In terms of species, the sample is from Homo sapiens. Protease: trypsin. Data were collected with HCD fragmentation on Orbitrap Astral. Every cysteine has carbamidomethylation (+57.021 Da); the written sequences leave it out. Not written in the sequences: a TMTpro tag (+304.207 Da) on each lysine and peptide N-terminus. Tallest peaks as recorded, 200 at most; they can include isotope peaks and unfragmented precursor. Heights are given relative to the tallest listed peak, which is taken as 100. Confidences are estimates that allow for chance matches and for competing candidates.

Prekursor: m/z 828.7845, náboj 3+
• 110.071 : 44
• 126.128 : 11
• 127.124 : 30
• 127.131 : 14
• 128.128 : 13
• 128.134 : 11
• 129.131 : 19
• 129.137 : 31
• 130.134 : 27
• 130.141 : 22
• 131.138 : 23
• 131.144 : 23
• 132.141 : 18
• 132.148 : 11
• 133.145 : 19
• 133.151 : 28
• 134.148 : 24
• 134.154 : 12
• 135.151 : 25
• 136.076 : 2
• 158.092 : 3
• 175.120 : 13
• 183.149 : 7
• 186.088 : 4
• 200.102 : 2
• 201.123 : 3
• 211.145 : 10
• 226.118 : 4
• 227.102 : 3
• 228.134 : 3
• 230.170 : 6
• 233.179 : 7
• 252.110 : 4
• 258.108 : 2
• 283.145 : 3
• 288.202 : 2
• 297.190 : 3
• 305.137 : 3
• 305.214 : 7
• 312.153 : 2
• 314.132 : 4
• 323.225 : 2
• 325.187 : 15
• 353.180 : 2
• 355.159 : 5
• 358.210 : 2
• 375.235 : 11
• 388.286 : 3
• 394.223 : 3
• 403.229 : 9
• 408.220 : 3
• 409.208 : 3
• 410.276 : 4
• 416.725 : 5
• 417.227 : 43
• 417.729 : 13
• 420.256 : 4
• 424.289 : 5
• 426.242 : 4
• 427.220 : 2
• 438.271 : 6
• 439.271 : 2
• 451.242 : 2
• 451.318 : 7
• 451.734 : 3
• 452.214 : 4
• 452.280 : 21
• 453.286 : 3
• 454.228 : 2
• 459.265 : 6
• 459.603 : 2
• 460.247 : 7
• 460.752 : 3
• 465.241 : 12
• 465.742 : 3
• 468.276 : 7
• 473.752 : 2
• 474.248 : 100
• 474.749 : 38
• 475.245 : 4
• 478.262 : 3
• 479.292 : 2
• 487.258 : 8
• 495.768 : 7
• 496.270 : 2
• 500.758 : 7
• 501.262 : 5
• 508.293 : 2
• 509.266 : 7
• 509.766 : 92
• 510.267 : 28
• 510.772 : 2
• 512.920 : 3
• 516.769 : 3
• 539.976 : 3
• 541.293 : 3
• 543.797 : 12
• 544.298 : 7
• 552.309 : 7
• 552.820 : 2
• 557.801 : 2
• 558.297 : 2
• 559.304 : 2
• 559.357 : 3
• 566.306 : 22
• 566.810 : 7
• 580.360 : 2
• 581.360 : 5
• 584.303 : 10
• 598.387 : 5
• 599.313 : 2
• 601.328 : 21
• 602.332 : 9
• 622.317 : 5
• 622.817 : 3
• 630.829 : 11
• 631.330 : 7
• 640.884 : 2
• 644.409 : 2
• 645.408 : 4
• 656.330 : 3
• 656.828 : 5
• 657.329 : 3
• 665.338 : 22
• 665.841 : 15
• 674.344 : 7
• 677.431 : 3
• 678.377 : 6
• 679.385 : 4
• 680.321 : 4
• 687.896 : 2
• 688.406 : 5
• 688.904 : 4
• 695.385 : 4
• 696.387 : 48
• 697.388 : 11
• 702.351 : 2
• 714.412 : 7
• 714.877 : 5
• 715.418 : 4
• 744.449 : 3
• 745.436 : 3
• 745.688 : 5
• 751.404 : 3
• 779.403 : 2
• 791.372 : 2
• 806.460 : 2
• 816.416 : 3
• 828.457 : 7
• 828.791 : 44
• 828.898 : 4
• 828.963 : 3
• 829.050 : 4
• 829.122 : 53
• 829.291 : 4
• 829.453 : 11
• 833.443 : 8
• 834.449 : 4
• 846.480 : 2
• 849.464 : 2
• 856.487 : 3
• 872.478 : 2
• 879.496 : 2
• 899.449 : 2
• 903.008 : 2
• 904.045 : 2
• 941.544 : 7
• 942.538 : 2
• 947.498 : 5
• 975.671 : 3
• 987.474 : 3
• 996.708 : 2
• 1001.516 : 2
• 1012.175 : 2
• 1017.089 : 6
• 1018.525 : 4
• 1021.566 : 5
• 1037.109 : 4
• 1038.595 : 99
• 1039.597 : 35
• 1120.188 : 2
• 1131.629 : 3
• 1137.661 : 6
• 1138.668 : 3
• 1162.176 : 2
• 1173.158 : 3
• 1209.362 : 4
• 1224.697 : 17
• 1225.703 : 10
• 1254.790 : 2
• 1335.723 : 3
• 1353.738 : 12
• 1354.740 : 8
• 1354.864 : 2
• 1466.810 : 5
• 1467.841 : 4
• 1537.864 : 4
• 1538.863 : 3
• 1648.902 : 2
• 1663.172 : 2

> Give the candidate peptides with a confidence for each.
YLDHNALESVPLNLPESLR
Reliability: 99%

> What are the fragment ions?
Imm-H = 110.071; reporter ion = 126.128; reporter ion = 127.124; reporter ion = 127.131; reporter ion = 128.128; reporter ion = 128.134; reporter ion = 129.131; reporter ion = 129.137; reporter ion = 130.134; reporter ion = 130.141; reporter ion = 131.138; reporter ion = 131.144; reporter ion = 132.141; reporter ion = 132.148; reporter ion = 133.145; reporter ion = 133.151; reporter ion = 134.148; reporter ion = 134.154; reporter ion = 135.151; Imm-Y = 136.076; y1-NH3 = 158.092; y1 = 175.120; int(PL-CO) = 183.149; int(NA) = 186.088; int(SL) = 201.123; int(PL) = 211.145; int(PE) = 227.102; int(LN) = 228.134; int(HN) = 252.110; y2 = 288.202; whole tag = 305.214; int(PES) = 314.132; int(PLN) = 325.187; y3-NH3 = 358.210; y3 = 375.235; b4-H2O^2 = 408.220; b4^2 = 417.227; b4^2 M+1 = 417.729; int(LPES) = 427.220; int(PLNL) = 438.271; int(PLNL) M+1 = 439.271; int(NLPE) = 454.228; b5-H2O^2 = 465.241; b5-H2O^2 M+1 = 465.742; b1 = 468.276; b5^2 = 474.248; b5^2 M+1 = 474.749; y4-NH3 = 487.258; b6-H2O^2 = 500.758; b6-H2O^2 M+1 = 501.262; b6^2 = 509.766; b6^2 M+1 = 510.267; b6^2 M+2 = 510.772; b7-NH3^2 = 557.801; b7-NH3^2 M+1 = 558.297; b7^2 = 566.306; b7^2 M+1 = 566.810; b2 = 581.360; y5-NH3 = 584.303; y5 = 601.328; y5 M+1 = 602.332; b8-NH3^2 = 622.317; b8-NH3^2 M+1 = 622.817; b8^2 = 630.829; b8^2 M+1 = 631.330; b9-H2O^2 = 665.338; b9-H2O^2 M+1 = 665.841; b9^2 = 674.344; b3-H2O = 678.377; b3-H2O M+1 = 679.385; b3 = 696.387; b3 M+1 = 697.388; y6 = 714.412; b10-H2O^2 = 714.877; y6 M+1 = 715.418; b4 = 833.443; b4 M+1 = 834.449; y8 = 941.544; b5 = 947.498; b6 = 1018.525; y9-NH3 = 1021.566; y9 = 1038.595; y9 M+1 = 1039.597; y10 = 1137.661; y10 M+1 = 1138.668; y11 = 1224.697; y11 M+1 = 1225.703; y12-H2O = 1335.723; y12 = 1353.738; y12 M+1 = 1354.740; y13 = 1466.810; y14 = 1537.864; y14 M+1 = 1538.863

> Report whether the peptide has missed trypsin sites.
No.